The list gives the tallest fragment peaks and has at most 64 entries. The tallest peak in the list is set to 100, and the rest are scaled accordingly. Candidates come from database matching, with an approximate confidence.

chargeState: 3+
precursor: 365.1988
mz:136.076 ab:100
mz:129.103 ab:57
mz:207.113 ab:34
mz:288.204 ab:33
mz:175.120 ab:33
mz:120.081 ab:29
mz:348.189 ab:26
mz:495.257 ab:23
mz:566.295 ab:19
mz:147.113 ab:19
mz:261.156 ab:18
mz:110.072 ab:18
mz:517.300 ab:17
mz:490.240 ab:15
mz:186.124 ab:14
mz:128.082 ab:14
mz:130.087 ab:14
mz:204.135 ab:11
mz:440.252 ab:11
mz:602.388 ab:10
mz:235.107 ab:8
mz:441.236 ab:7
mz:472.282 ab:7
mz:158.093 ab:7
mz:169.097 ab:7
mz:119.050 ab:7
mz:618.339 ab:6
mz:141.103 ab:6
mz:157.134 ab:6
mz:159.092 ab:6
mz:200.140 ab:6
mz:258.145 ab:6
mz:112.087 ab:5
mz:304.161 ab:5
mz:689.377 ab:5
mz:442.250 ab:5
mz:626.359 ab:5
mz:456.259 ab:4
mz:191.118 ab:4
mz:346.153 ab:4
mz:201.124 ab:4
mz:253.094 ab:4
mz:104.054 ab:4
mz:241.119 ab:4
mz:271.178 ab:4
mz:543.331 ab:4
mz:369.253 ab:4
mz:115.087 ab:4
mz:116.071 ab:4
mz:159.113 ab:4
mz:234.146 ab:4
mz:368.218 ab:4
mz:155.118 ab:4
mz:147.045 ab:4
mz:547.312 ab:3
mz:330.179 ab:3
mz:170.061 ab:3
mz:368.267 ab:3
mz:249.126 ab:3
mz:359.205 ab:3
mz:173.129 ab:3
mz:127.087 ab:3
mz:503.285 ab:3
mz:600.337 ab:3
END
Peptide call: KEFAKWER 99%
Modifications: none
Calculated mass: 1092.5716 Da
Precursor mass error: +2.7 ppm
Intensity explained: 17%
Backbone bonds with an ion: 6 of 7
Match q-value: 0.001
Source protein: Nuclear segregation protein (NCU05304, Q7S8Z6)
Stretches of unproven order: K1-E2
Ions assigned:
y1 175.120
y2 304.161
y3 490.240
y4 618.339
y5 689.377
b2 258.145
y1-17 158.093
y4-18 600.337
b2-17 241.119
imm(R-17) 112.087
imm(F) 120.081
imm(W) 159.092

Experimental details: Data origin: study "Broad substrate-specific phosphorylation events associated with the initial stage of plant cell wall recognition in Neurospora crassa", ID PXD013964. The sample material stems from Neurospora crassa. Conditions of this sample: strain: FGSC 2489; genotype: wild type; medium: Vogel's salts, pre-grown on 2% sucrose; treatment: D-xylose; dose: 2 mM; time: 2 minute. Proteins were proteolysed with trypsin. Instrument used: Q Exactive.